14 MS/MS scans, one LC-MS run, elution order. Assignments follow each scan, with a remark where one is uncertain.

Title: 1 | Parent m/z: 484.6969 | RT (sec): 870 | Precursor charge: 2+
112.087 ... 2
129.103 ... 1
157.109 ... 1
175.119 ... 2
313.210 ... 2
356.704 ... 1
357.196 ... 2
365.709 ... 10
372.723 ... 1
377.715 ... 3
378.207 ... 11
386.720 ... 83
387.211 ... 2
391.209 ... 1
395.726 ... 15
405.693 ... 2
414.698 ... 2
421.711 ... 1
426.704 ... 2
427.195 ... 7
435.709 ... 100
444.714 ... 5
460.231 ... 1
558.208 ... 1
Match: none found
Measured neutral mass: 967.379 Da

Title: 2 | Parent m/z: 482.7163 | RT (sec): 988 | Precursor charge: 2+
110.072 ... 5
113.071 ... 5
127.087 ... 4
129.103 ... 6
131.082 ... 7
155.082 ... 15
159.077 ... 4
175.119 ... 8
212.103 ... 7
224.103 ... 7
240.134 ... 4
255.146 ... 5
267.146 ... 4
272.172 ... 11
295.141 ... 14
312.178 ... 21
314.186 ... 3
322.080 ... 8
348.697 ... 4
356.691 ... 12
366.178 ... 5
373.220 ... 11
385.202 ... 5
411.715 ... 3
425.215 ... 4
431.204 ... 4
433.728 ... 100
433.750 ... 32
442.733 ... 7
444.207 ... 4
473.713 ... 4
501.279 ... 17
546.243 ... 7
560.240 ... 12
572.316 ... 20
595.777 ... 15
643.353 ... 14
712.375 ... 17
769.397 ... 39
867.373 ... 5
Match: PGS[Phospho]AAQTPR
Est. probability: 0.90
Other contenders: none in contention
Mods: phosphorylation on S3
Precursor mass error: +0.6 ppm
Measured neutral mass: 963.418 Da
Residues whose order the peaks leave open: none
Identified fragments:
- a(2), 127.087
- b(2), 155.082
- y(1), 175.119
- b(3)-H3PO4, 224.103
- y(2)-NH3, 255.146
- y(2), 272.172
- b(4)-H3PO4, 295.141
- b(3), 322.080
- y(7)-H3PO4++, 356.691
- b(5)-H3PO4, 366.178
- y(3), 373.220
- y(8)-H3PO4++, 385.202
- precursor-H3PO4++, 433.728
- precursor-H2O++, 473.713
- y(4), 501.279
- y(5), 572.316
- y(6), 643.353
- y(7)-H3PO4, 712.375
- y(8)-H3PO4, 769.397
- y(8), 867.373

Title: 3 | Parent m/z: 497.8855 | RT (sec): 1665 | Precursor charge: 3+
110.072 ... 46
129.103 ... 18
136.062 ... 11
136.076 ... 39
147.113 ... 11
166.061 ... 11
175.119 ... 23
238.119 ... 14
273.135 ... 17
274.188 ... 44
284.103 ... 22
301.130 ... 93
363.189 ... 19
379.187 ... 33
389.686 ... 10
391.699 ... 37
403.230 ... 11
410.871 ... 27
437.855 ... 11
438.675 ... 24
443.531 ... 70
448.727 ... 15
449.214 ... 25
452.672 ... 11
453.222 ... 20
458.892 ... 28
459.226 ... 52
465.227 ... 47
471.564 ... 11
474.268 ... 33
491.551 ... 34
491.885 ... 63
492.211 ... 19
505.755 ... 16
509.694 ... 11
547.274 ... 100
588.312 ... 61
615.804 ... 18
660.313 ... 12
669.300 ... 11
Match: unidentified
Measured neutral mass: 1490.635 Da

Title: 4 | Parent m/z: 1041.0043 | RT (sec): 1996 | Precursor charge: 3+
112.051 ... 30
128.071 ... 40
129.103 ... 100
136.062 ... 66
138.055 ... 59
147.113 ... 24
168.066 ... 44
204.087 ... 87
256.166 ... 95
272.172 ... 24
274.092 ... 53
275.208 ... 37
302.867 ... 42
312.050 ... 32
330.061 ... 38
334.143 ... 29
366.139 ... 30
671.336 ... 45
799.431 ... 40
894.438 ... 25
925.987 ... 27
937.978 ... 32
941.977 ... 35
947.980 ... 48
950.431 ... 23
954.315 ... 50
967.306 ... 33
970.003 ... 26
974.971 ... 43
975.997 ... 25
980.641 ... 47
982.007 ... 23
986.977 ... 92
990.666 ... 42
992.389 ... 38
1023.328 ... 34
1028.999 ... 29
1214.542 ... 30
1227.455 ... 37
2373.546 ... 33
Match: unknown
Measured neutral mass: 3119.991 Da

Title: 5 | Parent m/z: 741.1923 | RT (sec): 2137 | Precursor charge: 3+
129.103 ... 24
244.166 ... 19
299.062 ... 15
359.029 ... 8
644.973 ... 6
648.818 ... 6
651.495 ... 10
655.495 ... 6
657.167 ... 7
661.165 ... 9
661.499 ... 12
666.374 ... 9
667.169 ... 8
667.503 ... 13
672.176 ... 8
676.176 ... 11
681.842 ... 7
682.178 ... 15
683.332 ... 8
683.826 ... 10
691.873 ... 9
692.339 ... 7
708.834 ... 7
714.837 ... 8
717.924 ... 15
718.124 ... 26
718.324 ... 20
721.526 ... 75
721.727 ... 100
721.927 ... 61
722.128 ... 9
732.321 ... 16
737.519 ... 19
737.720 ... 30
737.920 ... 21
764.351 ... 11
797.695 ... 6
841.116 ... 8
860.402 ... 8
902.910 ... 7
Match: not identified
Measured neutral mass: 2220.555 Da

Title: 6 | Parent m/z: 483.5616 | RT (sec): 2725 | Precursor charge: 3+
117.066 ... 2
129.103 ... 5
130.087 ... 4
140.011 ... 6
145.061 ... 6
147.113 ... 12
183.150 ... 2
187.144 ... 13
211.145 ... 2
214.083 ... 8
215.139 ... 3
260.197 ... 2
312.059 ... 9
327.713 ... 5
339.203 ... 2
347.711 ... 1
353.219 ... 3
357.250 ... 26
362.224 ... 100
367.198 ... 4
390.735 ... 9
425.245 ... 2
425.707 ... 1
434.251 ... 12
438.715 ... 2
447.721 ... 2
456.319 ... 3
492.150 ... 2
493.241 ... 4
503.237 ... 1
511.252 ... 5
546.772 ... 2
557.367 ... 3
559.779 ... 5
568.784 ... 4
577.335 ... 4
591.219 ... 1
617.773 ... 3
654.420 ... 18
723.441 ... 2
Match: TILETS[Phospho]FHQHR
Est. probability: 0.25
Other contenders: TILET[Phospho]SFHQHR (0.15); anything else (0.60)
Positional isomers that this scan does not fully resolve.
Measured neutral mass: 1447.663 Da
Identified fragments (best match):
- a(2), 187.144
- b(2), 215.139
- y(7)-H3PO4++, 447.721
- y(9)-H3PO4++, 568.784
- y(9)++, 617.773

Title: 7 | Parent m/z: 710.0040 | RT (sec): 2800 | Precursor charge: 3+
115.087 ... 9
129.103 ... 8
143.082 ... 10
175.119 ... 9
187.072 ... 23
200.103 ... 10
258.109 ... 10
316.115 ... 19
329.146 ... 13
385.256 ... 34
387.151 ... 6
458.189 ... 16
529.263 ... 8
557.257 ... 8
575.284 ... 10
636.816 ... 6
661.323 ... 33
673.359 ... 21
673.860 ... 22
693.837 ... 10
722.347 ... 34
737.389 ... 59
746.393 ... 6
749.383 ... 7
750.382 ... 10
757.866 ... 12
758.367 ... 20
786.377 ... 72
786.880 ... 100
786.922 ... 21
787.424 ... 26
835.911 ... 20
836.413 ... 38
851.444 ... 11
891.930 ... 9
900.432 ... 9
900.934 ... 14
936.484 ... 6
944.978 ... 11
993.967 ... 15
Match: AEDAARANSDRYAVYWNR
Est. probability: 0.85
Other contenders: anything else (0.15)
Mods: none
Precursor mass error: +0.9 ppm
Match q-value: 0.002
Protein: Ephrin-A2 (EFNA2, O43921)
Residues: 26-43
Measured neutral mass: 2126.990 Da
Residues whose order the peaks leave open: A1-D3, N8-N17
Identified fragments:
- y(1), 175.119
- b(3), 316.115
- b(4), 387.151
- b(5), 458.189
- y(11)++, 722.347
- y(12)++, 757.866
- y(12)++ isotope, 758.367
- y(13)++, 835.911
- y(13)++ isotope, 836.413

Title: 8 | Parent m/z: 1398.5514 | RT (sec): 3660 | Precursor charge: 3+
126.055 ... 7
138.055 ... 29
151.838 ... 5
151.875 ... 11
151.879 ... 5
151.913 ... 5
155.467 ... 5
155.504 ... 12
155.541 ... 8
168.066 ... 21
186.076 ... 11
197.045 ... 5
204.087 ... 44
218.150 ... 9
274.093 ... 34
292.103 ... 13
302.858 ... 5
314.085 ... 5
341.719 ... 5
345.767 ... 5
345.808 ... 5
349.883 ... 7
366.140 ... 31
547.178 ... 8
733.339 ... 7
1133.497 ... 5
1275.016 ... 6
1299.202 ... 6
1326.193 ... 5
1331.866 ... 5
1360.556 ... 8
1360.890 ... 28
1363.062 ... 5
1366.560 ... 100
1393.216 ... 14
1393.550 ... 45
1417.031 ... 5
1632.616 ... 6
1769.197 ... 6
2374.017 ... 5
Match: unknown
Measured neutral mass: 4192.632 Da

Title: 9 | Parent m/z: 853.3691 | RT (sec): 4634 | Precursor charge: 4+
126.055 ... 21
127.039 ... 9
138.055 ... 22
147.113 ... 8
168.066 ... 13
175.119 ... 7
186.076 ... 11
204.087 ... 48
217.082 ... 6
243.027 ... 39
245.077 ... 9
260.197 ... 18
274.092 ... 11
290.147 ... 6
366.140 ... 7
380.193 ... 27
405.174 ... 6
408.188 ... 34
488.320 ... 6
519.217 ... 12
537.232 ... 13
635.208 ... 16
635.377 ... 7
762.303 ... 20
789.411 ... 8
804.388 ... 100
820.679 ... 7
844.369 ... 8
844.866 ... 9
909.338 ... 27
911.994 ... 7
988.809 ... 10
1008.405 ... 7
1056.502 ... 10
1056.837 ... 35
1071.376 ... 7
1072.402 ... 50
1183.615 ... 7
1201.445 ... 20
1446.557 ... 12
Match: no reliable match
Measured neutral mass: 3409.447 Da

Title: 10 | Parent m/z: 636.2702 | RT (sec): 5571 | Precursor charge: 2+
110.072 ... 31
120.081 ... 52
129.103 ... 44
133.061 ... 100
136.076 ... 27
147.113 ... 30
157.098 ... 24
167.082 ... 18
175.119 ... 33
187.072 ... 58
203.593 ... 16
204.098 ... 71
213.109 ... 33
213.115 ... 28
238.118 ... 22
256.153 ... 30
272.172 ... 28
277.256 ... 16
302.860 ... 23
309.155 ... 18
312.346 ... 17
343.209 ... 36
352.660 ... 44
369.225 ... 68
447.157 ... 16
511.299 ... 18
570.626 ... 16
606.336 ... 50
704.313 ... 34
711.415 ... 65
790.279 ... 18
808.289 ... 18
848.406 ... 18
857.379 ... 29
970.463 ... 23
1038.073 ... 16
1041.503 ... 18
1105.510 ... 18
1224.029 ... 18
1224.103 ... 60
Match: unknown
Measured neutral mass: 1270.526 Da

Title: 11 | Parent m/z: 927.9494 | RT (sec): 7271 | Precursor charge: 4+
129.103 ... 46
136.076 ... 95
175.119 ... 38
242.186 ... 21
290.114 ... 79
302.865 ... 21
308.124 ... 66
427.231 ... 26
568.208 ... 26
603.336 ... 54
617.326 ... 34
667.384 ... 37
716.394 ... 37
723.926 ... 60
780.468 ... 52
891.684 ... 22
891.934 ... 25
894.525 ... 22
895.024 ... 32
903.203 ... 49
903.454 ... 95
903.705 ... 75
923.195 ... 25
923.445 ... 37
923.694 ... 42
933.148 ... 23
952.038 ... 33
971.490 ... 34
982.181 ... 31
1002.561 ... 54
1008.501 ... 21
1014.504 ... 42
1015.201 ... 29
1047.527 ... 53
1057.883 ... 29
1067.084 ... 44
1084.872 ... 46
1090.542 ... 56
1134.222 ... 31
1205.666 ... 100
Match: unknown
Measured neutral mass: 3707.768 Da

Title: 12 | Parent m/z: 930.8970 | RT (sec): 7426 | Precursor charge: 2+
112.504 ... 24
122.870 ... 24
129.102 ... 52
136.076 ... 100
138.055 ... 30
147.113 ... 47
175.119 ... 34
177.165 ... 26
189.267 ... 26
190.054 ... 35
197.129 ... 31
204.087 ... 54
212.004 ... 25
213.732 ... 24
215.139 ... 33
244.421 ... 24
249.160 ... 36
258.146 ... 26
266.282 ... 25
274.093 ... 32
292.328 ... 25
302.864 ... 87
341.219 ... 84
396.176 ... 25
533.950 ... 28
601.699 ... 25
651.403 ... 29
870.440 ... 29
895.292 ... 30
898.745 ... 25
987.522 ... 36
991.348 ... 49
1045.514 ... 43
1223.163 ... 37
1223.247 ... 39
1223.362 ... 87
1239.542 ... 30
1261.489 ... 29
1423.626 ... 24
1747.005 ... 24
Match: unknown
Measured neutral mass: 1859.779 Da

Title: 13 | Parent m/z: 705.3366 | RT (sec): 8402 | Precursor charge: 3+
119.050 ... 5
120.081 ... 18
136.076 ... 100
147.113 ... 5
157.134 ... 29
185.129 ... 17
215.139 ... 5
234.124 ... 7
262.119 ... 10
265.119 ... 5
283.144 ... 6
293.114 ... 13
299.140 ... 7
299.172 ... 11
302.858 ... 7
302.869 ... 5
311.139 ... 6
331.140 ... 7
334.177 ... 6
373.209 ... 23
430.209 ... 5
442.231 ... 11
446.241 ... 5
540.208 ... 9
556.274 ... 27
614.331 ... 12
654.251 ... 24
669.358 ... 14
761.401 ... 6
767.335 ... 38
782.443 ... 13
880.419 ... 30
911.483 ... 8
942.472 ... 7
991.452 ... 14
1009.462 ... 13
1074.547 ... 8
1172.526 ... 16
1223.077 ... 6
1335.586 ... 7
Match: unidentified
Measured neutral mass: 2112.988 Da

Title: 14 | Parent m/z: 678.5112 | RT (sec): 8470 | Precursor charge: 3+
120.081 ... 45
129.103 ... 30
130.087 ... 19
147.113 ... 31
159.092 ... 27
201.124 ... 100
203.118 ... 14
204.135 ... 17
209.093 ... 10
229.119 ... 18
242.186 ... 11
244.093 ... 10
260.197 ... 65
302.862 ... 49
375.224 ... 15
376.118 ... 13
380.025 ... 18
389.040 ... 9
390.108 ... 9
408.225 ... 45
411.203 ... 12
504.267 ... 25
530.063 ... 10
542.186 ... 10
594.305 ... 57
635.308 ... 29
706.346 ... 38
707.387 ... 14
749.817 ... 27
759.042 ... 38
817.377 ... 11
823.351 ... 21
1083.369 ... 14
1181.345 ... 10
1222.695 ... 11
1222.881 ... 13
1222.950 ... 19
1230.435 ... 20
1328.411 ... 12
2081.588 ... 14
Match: unassigned
Measured neutral mass: 2032.512 Da

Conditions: The sample comes from Homo sapiens. Experimental condition: material: brain tissue, entorhinal cortex; clinical group: Alzheimer's disease (Braak stage III-IV); extract: Fe(III)-IMAC phosphopeptide enrichment. The peptides come from proteins digested with trypsin. Fragmentation: HCD; instrument: Q Exactive HF.